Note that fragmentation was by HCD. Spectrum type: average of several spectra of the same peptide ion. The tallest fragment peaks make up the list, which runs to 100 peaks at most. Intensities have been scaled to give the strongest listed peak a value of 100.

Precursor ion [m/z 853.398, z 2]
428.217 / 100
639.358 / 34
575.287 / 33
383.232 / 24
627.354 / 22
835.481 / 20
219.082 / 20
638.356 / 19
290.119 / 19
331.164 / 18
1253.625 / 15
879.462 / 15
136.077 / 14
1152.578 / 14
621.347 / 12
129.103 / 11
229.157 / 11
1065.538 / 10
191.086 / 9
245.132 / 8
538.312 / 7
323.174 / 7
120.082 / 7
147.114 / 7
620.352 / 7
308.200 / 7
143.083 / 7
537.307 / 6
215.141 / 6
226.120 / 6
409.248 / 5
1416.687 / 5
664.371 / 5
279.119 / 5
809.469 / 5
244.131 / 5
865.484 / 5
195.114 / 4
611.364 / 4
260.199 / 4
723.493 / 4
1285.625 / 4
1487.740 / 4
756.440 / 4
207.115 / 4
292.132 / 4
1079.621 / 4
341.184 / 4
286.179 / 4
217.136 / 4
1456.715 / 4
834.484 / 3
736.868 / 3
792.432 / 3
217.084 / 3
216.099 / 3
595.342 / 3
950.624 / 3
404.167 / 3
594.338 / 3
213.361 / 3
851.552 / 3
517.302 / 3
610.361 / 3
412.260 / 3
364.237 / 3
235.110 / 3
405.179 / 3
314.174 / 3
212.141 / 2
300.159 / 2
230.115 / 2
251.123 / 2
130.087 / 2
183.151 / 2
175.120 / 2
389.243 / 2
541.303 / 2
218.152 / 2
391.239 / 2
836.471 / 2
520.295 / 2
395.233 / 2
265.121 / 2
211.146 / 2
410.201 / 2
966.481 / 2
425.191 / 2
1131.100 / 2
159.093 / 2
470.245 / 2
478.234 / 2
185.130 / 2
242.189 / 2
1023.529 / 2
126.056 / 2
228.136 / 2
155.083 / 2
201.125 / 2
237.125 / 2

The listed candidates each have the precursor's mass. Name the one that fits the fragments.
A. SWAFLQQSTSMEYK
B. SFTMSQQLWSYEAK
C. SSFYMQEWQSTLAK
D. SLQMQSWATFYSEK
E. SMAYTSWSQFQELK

SMAYTSWSQFQELK, labeled E.

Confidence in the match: confident
Peak assignments: 147.11: y1 | 260.20: y2 | 389.24: y3 | 517.30: y4 | 664.37: y5 | 792.43: y6 | 879.46: y7 | 1065.54: y8 | 1152.58: y9 | 1253.63: y10 | 1416.69: y11 | 1487.74: y12 | 219.08: b2 | 290.12: b3 | 129.10: y1-H2O | 130.09: y1-NH3 | 242.19: y2-H2O | 191.09: a2 | 405.18: internal-FQE | 120.08: F immonium | 136.08: Y immonium | 159.09: W immonium